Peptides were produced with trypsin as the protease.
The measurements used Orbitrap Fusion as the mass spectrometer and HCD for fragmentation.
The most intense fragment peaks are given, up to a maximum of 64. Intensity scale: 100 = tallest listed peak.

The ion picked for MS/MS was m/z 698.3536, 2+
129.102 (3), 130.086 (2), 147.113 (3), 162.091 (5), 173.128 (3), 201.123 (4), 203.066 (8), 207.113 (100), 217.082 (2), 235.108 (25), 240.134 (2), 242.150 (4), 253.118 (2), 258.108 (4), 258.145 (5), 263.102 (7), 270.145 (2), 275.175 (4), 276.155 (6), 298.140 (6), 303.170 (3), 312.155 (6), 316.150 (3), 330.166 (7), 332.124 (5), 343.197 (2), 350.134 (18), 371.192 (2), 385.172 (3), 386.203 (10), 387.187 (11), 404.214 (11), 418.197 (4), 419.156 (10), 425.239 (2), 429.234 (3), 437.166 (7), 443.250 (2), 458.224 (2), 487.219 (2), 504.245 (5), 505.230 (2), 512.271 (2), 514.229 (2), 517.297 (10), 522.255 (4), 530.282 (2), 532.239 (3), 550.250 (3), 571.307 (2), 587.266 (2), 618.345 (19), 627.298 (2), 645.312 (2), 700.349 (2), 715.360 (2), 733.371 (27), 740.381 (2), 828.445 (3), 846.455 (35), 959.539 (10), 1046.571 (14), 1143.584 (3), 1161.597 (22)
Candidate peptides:
#1 SFDSLLDTLQEK	near certain, 99%
Theoretical neutral mass: 1394.6929 Da
Mass error: -0.2 ppm
Cleavages seen: 10 of 11
What each peak is: y1-H2O = 129.102, y1-NH3 = 130.086, y1 = 147.113, SL-CO internal = 173.128, SL internal = 201.123, DS internal = 203.066, a2 = 207.113, DT internal = 217.082, b2 = 235.108, LQ internal = 242.150, QE internal = 258.108, y2-H2O = 258.145, FD internal = 263.102, y2 = 276.155, DSL-H2O internal = 298.140, LDT-H2O internal = 312.155, DSL internal = 316.150, LDT internal = 330.166, b3-H2O = 332.124, TLQ internal = 343.197, b3 = 350.134, LQE internal = 371.192, y3-H2O = 386.203, y3-NH3 = 387.187, y3 = 404.214, b4-H2O = 419.156, DSLL internal = 429.234, b4 = 437.166, LLDT internal = 443.250, DTLQ internal = 458.224, y4 = 517.297, a5 = 522.255, b5-H2O = 532.239, b5 = 550.250, y5 = 618.345, y6-H2O = 715.360, y6 = 733.371, y7-H2O = 828.445, y7 = 846.455, y8 = 959.539, y9 = 1046.571, y10-H2O = 1143.584, y10 = 1161.597